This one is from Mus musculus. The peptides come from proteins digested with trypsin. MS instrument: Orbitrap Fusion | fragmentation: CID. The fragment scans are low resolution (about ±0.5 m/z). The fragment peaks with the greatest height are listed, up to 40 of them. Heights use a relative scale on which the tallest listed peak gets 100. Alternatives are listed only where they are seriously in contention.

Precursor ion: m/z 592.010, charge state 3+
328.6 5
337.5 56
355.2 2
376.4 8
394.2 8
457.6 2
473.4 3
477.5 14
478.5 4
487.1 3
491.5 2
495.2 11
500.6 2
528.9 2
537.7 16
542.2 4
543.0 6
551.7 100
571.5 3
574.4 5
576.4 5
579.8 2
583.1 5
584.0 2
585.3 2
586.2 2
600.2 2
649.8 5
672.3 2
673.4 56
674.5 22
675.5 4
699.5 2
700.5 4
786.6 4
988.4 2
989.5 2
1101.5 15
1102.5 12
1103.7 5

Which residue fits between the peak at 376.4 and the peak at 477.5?
The step is 101.1; threonine (T) has residue mass 101.0 and matches it.

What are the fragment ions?
337.5 is b4(2+) or y4(2+); 376.4 is y1; 394.2 is y5(2+); 477.5 is y2; 478.5 is y2 iso1; 495.2 is b6(2+); 551.7 is y7(2+) or b7(2+); 576.4 is y3; 600.2 is b8(2+); 673.4 is y4 or b4; 786.6 is y5; 988.4 is b6; 1101.5 is b7; 1102.5 is b7 iso1

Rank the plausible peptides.
AEDK(tmt)EWIPVTK(tmt) (confidence 99%)

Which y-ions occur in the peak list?
y1, y2, y3 and y5.